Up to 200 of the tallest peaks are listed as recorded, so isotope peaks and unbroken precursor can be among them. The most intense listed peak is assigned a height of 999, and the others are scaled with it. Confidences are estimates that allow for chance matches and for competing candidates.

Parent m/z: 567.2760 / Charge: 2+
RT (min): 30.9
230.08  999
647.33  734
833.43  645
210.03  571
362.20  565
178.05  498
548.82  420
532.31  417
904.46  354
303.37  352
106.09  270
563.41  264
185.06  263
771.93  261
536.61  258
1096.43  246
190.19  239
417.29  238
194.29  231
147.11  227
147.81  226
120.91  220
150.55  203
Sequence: DNASVDGISQK
Reliability: 0.99
Modified residues: none
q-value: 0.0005
Order not shown by the fragments: D1-N2, S4-V5, G7-I8, S9-Q10
Matched peaks:
230.08 → b2
647.33 → y6
833.43 → y8
362.20 → y3
532.31 → y5
904.46 → y9
147.11 → y1

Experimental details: Protein cleavage by trypsin. Which instrument and fragmentation? Q Exactive and HCD.